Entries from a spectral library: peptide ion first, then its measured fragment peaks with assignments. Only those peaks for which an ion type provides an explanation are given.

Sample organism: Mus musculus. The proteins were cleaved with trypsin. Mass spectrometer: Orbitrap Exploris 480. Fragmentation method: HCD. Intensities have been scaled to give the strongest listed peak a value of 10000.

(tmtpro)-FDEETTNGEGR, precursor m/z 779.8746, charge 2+
<pre>
120.082=487 (imm F)
158.093=1324 (y1-NH3)
175.120=2157 (y1)
215.115=1421 (y2-NH3)
232.142=5865 (y2)
305.216=1128 (whole tag)
361.185=563 (y3)
401.180=423 (y4-NH3)
418.208=1437 (y4)
424.291=1070 (a1)
452.286=956 (b1)
515.224=1512 (y5-NH3)
532.251=947 (y5)
567.314=3215 (b2)
633.299=1170 (y6)
668.363=547 (a3)
696.357=1455 (b3)
734.347=3616 (y7)
770.869=990 (precursor-H2O 2+)
825.401=1871 (b4)
845.380=426 (y8-H2O)
863.391=3367 (y8)
908.439=575 (b5-H2O)
926.449=1373 (b5)
974.423=1326 (y9-H2O)
975.411=451 (y9-NH3)
992.434=10000 (y9)
1009.486=423 (b6-H2O)
1027.497=437 (b6)
1090.433=561 (y10-NH3)
1107.462=2309 (y10)
1141.541=815 (b7)
1198.560=441 (b8)
</pre>
Posterior probability: 99%

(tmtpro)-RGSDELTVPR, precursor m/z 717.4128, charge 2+
<pre>
158.093=1805 (y1-NH3)
175.120=7882 (y1)
255.147=10000 (y2-NH3)
272.173=8617 (y2)
305.216=1662 (whole tag)
461.318=1994 (b1)
532.291=2526 (b7 2+)
581.826=1806 (b8 2+)
585.376=3001 (y5)
703.375=2032 (b4-NH3)
714.417=7697 (y6)
720.400=8617 (b4)
849.443=2217 (b5)
973.500=2627 (y9)
1063.580=2034 (b7)
</pre>
Posterior probability: 99%